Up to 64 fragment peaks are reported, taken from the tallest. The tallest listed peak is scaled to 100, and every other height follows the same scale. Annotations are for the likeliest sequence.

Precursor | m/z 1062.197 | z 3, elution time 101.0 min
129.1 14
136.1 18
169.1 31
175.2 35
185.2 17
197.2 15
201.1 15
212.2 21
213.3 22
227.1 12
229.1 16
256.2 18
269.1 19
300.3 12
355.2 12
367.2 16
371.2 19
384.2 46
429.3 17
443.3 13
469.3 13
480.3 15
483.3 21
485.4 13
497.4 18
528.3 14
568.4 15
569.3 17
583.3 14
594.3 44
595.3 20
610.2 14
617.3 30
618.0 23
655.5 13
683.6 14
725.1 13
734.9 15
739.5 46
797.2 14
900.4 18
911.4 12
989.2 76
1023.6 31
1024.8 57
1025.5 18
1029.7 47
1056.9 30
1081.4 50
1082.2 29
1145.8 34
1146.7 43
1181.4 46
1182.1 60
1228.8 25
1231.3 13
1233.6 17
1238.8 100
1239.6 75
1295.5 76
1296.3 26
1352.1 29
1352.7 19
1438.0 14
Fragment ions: 175.2 (y(1)), 594.3 (y(4)), 1233.6 (y(10)), 617.3 (y(10)++), 739.5 (y(12)++), 911.4 (y(15)++), 989.2 (y(17)++), 1024.8 (y(18)++), 1081.4 (y(19)++), 1145.8 (y(20)++), 1181.4 (y(21)++), 1295.5 (y(23)++), 1352.1 (y(24)++), 1438.0 (y(26)++), 1029.7 (y(28)+++), 197.2 (b(2)), 483.3 (b(5)), 169.1 (a(2)), 568.4 (a(6)), 355.2 (y(5)++ or b(7)++), 797.2 (b(16)++ or y(13)++), 1238.8 (y(22)++ or b(24)++), 136.1 (immonium Y), 595.3 (y(4) 13C)
Putative IDs:
1) VPNGDLLDAELAGVEVDEDGRVIVDQYQR - 99%
Share of listed intensity explained: 50%
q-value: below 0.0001
Protein: Pyridine nucleotide-disulfide oxidoreductase dimerization region (gorA, I7G0D4)
Protein positions: 267-295
Protein's organism: Mycolicibacterium smegmatis
Neutral mass: 3183.569 Da
Order not shown by the fragments: G4-D5, L7-D8, G13-V14, E15-D17, E18-D19, G20-D25, Q26-Q28

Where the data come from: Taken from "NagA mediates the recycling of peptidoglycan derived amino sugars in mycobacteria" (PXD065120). The sample was obtained from Mycolicibacterium smegmatis. Experimental condition: material: whole cells; medium: Middlebrook 7H9; time: mid-exponential phase (OD600 0.8); genotype: wild type. Protein digestion was performed with trypsin. For these measurements the instrument was Orbitrap Fusion. Low-resolution MS/MS; allow 0.5 m/z on fragment masses.